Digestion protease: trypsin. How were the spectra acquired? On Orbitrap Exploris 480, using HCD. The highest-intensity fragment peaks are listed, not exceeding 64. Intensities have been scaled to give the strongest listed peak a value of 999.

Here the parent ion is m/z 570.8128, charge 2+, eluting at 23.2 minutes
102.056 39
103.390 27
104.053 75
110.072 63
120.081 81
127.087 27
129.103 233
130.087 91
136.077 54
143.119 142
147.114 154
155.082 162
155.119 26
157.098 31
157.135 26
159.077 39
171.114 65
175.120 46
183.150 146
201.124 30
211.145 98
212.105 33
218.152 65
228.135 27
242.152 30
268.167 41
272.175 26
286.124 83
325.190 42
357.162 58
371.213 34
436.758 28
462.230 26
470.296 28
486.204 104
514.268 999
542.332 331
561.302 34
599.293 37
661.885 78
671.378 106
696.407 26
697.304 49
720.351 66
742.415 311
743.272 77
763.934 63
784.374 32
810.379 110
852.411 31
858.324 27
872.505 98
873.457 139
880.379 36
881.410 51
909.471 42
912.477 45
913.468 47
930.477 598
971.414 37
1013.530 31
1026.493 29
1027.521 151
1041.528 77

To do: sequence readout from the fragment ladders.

Precursor at m/z 570.8128 and 2+, hence neutral mass 1139.611 Da.

The y ladder begins at 19.018 (water plus a proton) and is read from the C-terminus:
y1 147.114: +128.096 = K
y2 218.152: +71.038 = A
y(n) 542.332: +324.180 = a gap that this step does not resolve
y(n) 671.378: +129.046 = E
y(n) 742.415: +71.037 = A
y(n) 873.457: +131.042 = M
y(n) 930.477: +57.020 = G
y(n) 1027.521: +97.044 = P
Subtracting the last y ion from MH+: 113.10 = L/I

b ions, from the N-terminus, starting at a proton (1.007):
b2 211.145: +210.138 = a gap (could be L/I + P, in either order)
b3 268.167: +57.022 = G
b(n) 599.293: +331.126 = a gap that this step does not resolve
b(n) 810.379: +211.086 = a gap (could be N + P, in either order)
What remains between the final b ion and the whole peptide (MH+, less water)? 312.23 = a gap that this step does not resolve

b 810.379 plus y 218.152 differs from the neutral mass plus two protons by 113.09 = L/I

Together the steps give LPGMAE<211.086>LAK, with each open stretch written as its mass. Each L may be isoleucine.

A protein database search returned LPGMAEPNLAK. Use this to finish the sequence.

211.086 Da is PN, whose residues add up to 211.096.
Whole peptide: calculated 1139.601 Da, measured 1139.611.

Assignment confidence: very high, 99%
Peak annotations: 147.114 (y(1)) | 218.152 (y(2)) | 542.332 (y(5)) | 671.378 (y(6)) | 742.415 (y(7)) | 873.457 (y(8)) | 930.477 (y(9)) | 1027.521 (y(10)) | 514.268 (y(10)^2) | 211.145 (b(2)) | 268.167 (b(3)) | 599.293 (b(6)) | 810.379 (b(8)) | 129.103 (y(1)-H2O) | 130.087 (y(1)-NH3) | 201.124 (y(2)-NH3) | 183.150 (a(2)) | 127.087 (internal-PG-CO) | 155.082 (internal-PG) | 212.105 (internal-PN) | 228.135 (internal-NL) | 286.124 (internal-PGM) | 325.190 (internal-PNL) | 357.162 (internal-PGMA) | 486.204 (internal-PGMAE) | 102.056 (E immonium) | 104.053 (M immonium)